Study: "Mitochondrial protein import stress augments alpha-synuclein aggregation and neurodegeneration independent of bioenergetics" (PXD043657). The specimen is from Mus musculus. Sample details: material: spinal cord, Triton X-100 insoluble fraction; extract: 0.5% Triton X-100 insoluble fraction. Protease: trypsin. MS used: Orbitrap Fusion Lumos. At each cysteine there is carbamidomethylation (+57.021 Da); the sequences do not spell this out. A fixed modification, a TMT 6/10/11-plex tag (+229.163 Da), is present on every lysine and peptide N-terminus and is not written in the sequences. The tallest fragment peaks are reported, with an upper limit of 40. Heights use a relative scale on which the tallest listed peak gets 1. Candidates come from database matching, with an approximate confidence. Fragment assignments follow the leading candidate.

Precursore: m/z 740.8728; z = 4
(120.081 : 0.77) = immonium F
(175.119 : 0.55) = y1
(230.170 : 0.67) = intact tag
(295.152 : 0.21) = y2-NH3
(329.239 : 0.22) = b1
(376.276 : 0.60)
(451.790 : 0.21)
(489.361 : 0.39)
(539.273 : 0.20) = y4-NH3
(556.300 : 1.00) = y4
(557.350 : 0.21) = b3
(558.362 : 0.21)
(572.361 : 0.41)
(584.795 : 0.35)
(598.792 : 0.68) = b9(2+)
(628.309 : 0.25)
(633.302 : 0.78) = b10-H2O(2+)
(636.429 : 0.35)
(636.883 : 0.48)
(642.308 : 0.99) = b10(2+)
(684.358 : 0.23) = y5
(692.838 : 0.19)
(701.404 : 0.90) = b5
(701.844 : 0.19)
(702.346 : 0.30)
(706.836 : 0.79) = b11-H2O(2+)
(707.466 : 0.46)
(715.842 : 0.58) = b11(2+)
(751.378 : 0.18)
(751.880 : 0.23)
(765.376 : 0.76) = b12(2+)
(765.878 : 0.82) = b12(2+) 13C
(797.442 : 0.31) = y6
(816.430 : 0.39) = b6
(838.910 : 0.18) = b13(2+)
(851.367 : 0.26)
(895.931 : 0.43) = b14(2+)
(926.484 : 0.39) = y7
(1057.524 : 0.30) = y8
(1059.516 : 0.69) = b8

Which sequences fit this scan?
1. VVESGDQDHSFVFNIMEIQPFHR [0.99]

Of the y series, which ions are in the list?
y1, y4, y5, y6, y7 and y8.

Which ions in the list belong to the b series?
b1, b3, b5, b6, b8, b9, b10, b11, b12, b13 and b14.